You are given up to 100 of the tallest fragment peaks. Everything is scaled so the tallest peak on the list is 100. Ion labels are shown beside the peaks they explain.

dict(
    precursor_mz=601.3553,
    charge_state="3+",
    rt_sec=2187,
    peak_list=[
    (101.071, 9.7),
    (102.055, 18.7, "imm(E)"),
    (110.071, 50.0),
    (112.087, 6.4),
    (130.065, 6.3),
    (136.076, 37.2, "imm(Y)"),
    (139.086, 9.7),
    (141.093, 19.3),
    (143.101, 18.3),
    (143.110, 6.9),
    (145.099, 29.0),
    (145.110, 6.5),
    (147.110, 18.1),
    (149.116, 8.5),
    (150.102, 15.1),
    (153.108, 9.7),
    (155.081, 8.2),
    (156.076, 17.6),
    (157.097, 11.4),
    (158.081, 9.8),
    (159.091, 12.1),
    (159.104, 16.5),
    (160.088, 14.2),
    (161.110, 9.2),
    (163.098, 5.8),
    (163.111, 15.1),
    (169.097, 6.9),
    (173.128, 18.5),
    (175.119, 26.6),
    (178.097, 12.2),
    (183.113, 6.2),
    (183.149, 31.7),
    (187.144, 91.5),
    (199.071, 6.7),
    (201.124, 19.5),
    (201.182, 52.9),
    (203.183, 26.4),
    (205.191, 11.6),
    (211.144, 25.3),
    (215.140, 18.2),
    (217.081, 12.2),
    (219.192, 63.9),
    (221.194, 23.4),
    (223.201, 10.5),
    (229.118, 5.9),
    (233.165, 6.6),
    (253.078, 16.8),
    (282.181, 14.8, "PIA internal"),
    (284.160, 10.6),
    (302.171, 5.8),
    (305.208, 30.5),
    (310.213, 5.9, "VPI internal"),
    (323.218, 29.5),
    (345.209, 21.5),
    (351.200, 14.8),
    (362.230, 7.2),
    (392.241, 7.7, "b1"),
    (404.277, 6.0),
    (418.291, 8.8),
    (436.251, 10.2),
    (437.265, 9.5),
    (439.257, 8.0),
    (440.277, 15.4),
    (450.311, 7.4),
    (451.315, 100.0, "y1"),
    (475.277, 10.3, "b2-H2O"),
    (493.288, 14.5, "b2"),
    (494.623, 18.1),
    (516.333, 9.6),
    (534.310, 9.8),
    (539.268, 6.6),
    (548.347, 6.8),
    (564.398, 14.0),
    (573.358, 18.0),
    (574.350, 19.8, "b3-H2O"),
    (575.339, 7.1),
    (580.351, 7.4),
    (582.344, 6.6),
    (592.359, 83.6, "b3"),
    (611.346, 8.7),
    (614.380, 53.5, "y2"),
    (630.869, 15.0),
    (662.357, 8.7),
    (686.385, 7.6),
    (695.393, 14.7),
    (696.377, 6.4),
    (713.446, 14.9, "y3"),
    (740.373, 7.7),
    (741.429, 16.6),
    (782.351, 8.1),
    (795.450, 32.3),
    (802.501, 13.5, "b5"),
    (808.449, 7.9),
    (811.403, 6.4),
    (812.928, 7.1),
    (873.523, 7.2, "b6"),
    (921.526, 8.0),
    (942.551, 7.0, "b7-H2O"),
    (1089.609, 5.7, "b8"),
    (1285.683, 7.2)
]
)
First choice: [+304.2054]-STVPIASEVYK[+304.2054]
P(correct): 99%
Modified residues: an iTRAQ 8-plex tag on the N-terminus and an iTRAQ 8-plex tag on K11; Calculated monoisotopic mass: 1801.0447 Da; Bonds covered: 8 of 10; Precursor neutral mass: 1801.044 Da; Peptide ends: one end was not made by the enzyme

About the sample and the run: The biological material was derived from Penaeus vannamei. Experimental condition: material: hepatopancreas; treatment: white spot syndrome virus infection; time: 12 h post infection. Digestion of the proteins employed trypsin. Note that the instrument was Q Exactive HF.